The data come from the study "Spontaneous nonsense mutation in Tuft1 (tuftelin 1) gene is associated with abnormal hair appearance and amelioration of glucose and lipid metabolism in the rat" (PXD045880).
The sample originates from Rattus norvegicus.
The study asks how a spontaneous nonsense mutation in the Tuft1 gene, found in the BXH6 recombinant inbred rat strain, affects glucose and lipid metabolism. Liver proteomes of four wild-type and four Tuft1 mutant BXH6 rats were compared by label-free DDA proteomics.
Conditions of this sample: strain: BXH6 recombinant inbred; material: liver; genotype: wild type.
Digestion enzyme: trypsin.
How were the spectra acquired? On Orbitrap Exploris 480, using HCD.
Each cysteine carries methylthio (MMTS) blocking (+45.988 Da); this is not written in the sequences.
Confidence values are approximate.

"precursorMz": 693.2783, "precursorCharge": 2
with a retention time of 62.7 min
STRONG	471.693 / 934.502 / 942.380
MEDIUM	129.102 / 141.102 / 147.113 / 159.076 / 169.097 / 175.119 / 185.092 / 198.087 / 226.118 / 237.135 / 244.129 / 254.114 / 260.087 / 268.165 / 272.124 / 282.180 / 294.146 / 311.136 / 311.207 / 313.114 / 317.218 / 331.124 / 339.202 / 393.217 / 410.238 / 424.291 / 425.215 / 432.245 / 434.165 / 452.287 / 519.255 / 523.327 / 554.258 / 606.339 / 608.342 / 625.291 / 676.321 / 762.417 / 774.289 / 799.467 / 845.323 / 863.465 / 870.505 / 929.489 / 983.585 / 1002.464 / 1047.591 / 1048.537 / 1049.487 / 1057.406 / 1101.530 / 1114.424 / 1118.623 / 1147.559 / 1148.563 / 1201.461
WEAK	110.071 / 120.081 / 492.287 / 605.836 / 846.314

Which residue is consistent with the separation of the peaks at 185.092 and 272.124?
A difference of 87.032 is observed; it matches serine (S), residue mass 87.032.

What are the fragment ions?
175.119 = y_1 +R; 425.215 = y_3 +SY; 554.258 = y_4 +E; 625.291 = y_5 +A; 774.289 = y_6 +C; 845.323 = y_7 +A; 942.380 = y_8 +P; 471.693 = y_8++; 1057.406 = y_9 +D; 1114.424 = y_10 +G; 1201.461 = y_11 +S; 185.092 = b_2 +[Acetyl]-AA; 272.124 = b_3 +S; 254.114 = b_3-H2O; 311.136 = b_4-H2O; 244.129 = a_3; 260.087 = int. SGD; 331.124 = int. ASGD

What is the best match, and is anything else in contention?
[Acetyl]-AASGDPACAESYR (very strong)
Further peaks fit a co-eluting peptide: LGPALATGNVVVM[Oxidation]K (2+, m/z 693.40): 147.113 = y_1; 268.165 = b_3; 294.146 = y_2; 339.202 = b_4; 393.217 = y_3; 452.287 = b_5; 492.287 = y_4; 523.327 = b_6; 762.417 = y_7; 863.465 = y_8; 934.502 = y_9; 1047.591 = y_10; 1118.623 = y_11